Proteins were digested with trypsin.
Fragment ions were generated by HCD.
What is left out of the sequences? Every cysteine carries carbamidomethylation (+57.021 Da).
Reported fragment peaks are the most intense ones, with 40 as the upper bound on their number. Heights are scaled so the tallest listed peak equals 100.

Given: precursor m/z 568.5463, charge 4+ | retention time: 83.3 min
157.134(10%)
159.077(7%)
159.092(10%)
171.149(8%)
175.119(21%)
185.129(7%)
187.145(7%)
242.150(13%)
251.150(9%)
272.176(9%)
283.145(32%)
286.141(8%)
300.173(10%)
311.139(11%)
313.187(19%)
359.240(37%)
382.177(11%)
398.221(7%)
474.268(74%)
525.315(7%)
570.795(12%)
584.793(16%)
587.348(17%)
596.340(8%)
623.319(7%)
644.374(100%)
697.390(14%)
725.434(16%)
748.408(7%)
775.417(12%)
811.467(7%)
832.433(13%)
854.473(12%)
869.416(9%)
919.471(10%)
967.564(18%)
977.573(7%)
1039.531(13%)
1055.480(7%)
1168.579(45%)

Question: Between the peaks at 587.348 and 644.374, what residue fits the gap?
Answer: Observed 57.026, residue mass 57.021, matched to glycine (G).

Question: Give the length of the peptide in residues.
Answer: 20 residues long.

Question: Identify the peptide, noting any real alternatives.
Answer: IWLHFLNDELASGMGLDALR
Confidence: 0.99

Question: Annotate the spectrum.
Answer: 157.134: int LA-CO, 159.077: int AS, 159.092: imm W, 175.119: y1+, 185.129: int LA, 251.150: int LH, 272.176: a2+, 286.141: int GLD, 300.173: b2+, 359.240: y3+, 398.221: int LHF, 474.268: y4+, 584.793: b9++, 587.348: y5+, 644.374: y6+, 697.390: b5+, 775.417: y7+, 832.433: y8+, 919.471: y9+, 1039.531: b8+, 1168.579: b9+
Probable co-eluting peptide: YFALQILETVIQHK, charge 3, m/z 568.33; its peaks: 311.139: b2+, 382.177: b3+, 525.315: y4+, 623.319: b5+, 725.434: y6+, 854.473: y7+, 967.564: y8+